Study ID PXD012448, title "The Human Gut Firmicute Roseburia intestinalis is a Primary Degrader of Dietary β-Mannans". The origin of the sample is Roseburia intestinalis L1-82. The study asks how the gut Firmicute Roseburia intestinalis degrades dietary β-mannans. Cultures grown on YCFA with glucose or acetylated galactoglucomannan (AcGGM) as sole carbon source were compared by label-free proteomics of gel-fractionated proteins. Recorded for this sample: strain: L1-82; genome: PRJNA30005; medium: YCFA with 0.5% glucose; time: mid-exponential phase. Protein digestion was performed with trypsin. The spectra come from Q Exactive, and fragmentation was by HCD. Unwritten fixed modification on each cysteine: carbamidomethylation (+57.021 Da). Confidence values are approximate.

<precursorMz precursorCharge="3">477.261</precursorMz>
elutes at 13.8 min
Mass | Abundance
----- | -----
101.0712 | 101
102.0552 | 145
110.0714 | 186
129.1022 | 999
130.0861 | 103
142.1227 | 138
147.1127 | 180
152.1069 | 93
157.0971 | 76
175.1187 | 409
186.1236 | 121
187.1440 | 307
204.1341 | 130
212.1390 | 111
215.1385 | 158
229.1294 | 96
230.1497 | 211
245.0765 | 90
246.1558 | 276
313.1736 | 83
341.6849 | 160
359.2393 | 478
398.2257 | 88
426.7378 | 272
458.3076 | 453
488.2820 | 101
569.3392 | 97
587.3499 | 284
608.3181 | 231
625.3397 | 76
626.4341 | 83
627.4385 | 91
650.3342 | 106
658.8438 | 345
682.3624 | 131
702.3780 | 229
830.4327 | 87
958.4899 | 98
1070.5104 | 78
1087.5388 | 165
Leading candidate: LTKEQQDEVIAR - 99%
Modifications: none; Chemical formula: C60H104N18O22; Cleavages seen: 11 of 11; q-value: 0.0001; Source protein: Formate acetyltransferase (pflB, C7G8N9); Observed mass: 1428.761 Da; Residues the ladder does not order: none
Assignments: 101.0712 immonium Q; 102.0552 immonium E; 175.1187 y(1); 187.1440 a(2); 212.1390 int TK-H2O; 215.1385 b(2); 229.1294 y(2)-NH3; 230.1497 int TK; 245.0765 int DE; 246.1558 y(2); 359.2393 y(3); 458.3076 y(4); 569.3392 y(5)-H2O; 587.3499 y(5); 608.3181 y(10) 2+; 650.3342 y(11)-NH3 2+; 658.8438 y(11) 2+; 702.3780 y(6); 830.4327 y(7); 958.4899 y(8); 1070.5104 y(9)-NH3; 1087.5388 y(9)